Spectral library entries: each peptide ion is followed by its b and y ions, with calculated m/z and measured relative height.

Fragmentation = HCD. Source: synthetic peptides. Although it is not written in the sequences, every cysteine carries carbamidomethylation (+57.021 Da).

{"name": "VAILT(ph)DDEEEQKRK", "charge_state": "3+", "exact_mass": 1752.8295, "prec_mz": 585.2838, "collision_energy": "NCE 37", "mz": [171.113, 531.265, 946.495, 688.410, 817.453, 559.367, 1061.522, 303.214, 588.778, 473.751, 1176.549, 431.309, 284.197, 147.113, 409.230, 827.888], "ab": [999, 430, 390, 370, 350, 340, 330, 280, 280, 260, 220, 190, 170, 140, 70, 40], "ann": ["b2", "y8²⁺", "y7", "y5", "y6", "y4", "y8", "y2", "y9²⁺", "y7²⁺", "y9", "y3", "b3", "y1", "y6²⁺", "y13²⁺"]}

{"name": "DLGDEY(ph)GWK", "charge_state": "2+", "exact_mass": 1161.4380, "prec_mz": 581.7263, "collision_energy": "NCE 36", "mz": [934.334, 147.113, 229.118, 762.286, 633.243, 390.214, 333.192, 877.313], "ab": [999, 609, 370, 340, 290, 260, 190, 160], "ann": ["y7", "y1", "b2", "y5", "y4", "y3", "y2", "y6"]}

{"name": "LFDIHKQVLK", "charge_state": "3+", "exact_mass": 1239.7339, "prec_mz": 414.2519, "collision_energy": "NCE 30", "mz": [564.332, 376.742, 433.285, 490.798, 147.113, 615.419, 752.478, 260.197, 487.324, 981.552, 261.160, 359.265, 865.562, 376.187, 441.745, 980.589, 882.483], "ab": [999, 539, 500, 490, 420, 380, 280, 210, 140, 110, 70, 60, 60, 50, 50, 30, 20], "ann": ["y9²⁺", "y6²⁺", "y7²⁺", "y8²⁺", "y1", "y5", "y6", "y2", "y4", "b8", "b2", "y3", "y7", "b3", "b7²⁺", "y8", "b7"]}

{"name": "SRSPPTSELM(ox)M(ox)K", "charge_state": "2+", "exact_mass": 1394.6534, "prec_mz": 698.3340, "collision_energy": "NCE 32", "mz": [842.400, 955.484, 294.148, 1102.520, 331.172, 244.140, 147.113, 478.246, 441.184, 626.326, 551.763, 554.268, 421.704, 533.251, 1065.495, 713.358, 1152.527, 968.443, 1249.555, 770.342, 428.225, 525.278], "ab": [999, 609, 500, 410, 380, 310, 240, 210, 190, 190, 180, 160, 130, 120, 120, 110, 90, 80, 70, 50, 40, 30], "ann": ["b8", "b9", "y2", "b10", "b3", "b2", "y1", "b9²⁺", "y3", "b6", "b10²⁺", "y4", "b8²⁺", "y9²⁺", "y9", "b7", "y10", "y8", "b11", "y6", "b4", "b5"]}

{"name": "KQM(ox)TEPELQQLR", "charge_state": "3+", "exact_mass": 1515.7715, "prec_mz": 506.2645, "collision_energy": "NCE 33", "mz": [544.320, 657.404, 634.286, 416.262, 442.253, 860.382, 883.500, 786.447, 175.119, 288.203, 487.237, 505.244, 404.196, 329.206, 257.161, 272.664, 317.647, 366.173, 506.775, 973.466, 731.339, 253.126, 430.695], "ab": [999, 779, 579, 490, 370, 330, 320, 210, 200, 150, 150, 150, 90, 50, 40, 30, 30, 30, 30, 30, 20, 10, 10], "ann": ["y4", "y5", "b5", "y3", "y7²⁺", "b7", "y7", "y6", "y1", "y2", "b8²⁺", "b4", "b3", "y5²⁺", "b2", "y4²⁺", "b5²⁺", "b6²⁺", "y8²⁺", "b8", "b6", "b4²⁺", "b7²⁺"]}

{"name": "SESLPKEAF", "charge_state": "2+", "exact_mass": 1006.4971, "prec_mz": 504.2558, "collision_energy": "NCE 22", "mz": [591.314, 791.430, 217.082, 166.086, 842.425, 304.114, 704.398, 417.198, 771.388, 237.123, 421.716, 494.261], "ab": [999, 849, 559, 400, 280, 220, 130, 80, 80, 70, 50, 30], "ann": ["y5", "y7", "b2", "y1", "b8", "b3", "y6", "b4", "b7", "y2", "b8²⁺", "y4"]}

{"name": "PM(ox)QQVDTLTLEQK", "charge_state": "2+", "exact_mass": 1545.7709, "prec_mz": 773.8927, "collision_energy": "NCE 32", "mz": [245.095, 947.504, 1046.573, 275.171, 618.346, 373.154, 1302.690, 501.213, 832.477, 517.298, 1174.631, 404.214, 600.281, 147.113, 715.308, 731.430, 929.440, 725.366, 816.356, 1272.614, 1030.487, 1143.571, 1400.673, 1449.725], "ab": [999, 569, 490, 400, 360, 340, 310, 300, 280, 270, 270, 230, 230, 220, 180, 120, 120, 90, 60, 60, 50, 40, 40, 40], "ann": ["b2", "y8", "y9", "y2", "y5", "b3", "y11", "b4", "y7", "y4", "y10", "y3", "b5", "y1", "b6", "y6", "b8", "y12²⁺", "b7", "b11", "b9", "b10", "b12", "y12"]}

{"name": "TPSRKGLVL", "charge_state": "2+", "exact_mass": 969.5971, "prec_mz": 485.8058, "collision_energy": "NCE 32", "mz": [435.282, 420.259, 740.441, 772.504, 231.170, 132.102, 370.724, 869.557, 199.108, 839.510, 386.756, 570.336, 627.357], "ab": [999, 889, 559, 430, 390, 340, 310, 230, 190, 160, 100, 100, 70], "ann": ["y8²⁺", "b8²⁺", "b7", "y7", "y2", "y1", "b7²⁺", "y8", "b2", "b8", "y7²⁺", "b5", "b6"]}

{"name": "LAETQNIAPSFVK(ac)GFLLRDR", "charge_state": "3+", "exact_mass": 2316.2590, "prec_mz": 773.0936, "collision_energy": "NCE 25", "mz": [774.438, 888.002, 738.920, 1002.555, 952.031, 830.980, 1067.076, 185.128, 314.171, 770.404, 1102.595, 415.219, 657.320, 543.277, 175.119, 841.441], "ab": [999, 619, 350, 350, 320, 310, 160, 120, 70, 70, 60, 50, 50, 40, 20, 20], "ann": ["y13²⁺", "y15²⁺", "y12²⁺", "y17²⁺", "y16²⁺", "y14²⁺", "y18²⁺", "b2", "b3", "b7", "y19²⁺", "b4", "b6", "b5", "y1", "b8"]}

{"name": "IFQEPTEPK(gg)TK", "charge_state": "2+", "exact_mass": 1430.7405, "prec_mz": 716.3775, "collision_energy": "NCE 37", "mz": [587.351, 914.494, 261.160, 716.394, 389.218, 817.441, 490.298, 1043.537, 457.751, 147.113, 248.160, 518.261, 1171.595], "ab": [999, 669, 150, 150, 120, 100, 90, 80, 70, 30, 30, 20, 20], "ann": ["y4", "y7", "b2", "y5", "b3", "y6", "y3", "y8", "y7²⁺", "y1", "y2", "b4", "y9"]}

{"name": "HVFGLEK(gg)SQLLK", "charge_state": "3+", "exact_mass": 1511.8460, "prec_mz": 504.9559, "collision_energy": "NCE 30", "mz": [588.372, 147.113, 237.135, 554.309, 441.224, 683.351, 260.197, 830.509, 480.280, 373.281, 415.758, 627.336, 501.340, 638.867, 959.552, 187.144, 384.203, 463.248, 925.489, 570.793], "ab": [999, 689, 629, 629, 450, 380, 370, 330, 290, 180, 160, 130, 120, 100, 100, 70, 70, 60, 60, 50], "ann": ["y5", "y1", "b2", "b5", "b4", "b6", "y2", "y6", "y7²⁺", "y3", "y6²⁺", "b10²⁺", "y4", "y10²⁺", "y7", "y3²⁺", "b3", "b7²⁺", "b7", "b9²⁺"]}

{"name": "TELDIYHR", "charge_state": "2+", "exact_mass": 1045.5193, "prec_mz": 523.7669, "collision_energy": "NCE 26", "mz": [816.436, 231.098, 703.352, 408.722, 475.241, 588.325, 459.209, 175.119, 344.182, 473.243, 312.178, 572.293], "ab": [999, 769, 599, 340, 300, 200, 150, 110, 110, 100, 90, 60], "ann": ["y6", "b2", "y5", "y6²⁺", "y3", "y4", "b4", "y1", "b3", "y7²⁺", "y2", "b5"]}